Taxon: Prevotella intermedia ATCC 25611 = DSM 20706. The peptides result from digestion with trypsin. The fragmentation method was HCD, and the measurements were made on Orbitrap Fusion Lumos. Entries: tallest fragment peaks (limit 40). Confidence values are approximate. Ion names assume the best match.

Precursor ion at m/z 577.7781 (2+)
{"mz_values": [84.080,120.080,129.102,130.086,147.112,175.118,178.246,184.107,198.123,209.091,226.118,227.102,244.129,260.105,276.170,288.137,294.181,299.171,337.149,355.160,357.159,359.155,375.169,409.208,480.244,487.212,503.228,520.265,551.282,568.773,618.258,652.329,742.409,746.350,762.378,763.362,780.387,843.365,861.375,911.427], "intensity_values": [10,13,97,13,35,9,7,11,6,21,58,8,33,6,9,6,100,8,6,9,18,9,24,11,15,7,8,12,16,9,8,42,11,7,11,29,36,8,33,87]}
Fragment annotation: [(147.112, "y1"), (294.181, "y2"), (409.208, "y3"), (480.244, "y4"), (551.282, "y5"), (652.329, "y6"), (780.387, "y7"), (911.427, "y8"), (520.265, "y9++"), (244.129, "b2"), (375.169, "b3"), (503.228, "b4"), (746.350, "b7"), (861.375, "b8"), (129.102, "y1-H2O"), (130.086, "y1-NH3"), (276.170, "y2-H2O"), (762.378, "y7-H2O"), (763.362, "y7-NH3"), (226.118, "b2-H2O"), (227.102, "b2-NH3"), (357.159, "b3-H2O"), (843.365, "b8-H2O"), (568.773, "p-H2O++"), (260.105, "internal MQ"), (359.155, "internal TAAD"), (84.080, "immonium K-NH3"), (120.080, "immonium F")]
Shortlist:
  DKMQTAADFK	99%
PTMs: none; Chemical formula: C49H79N13O17S; Precursor error: -1.8 ppm; Cleavages seen: 9 of 9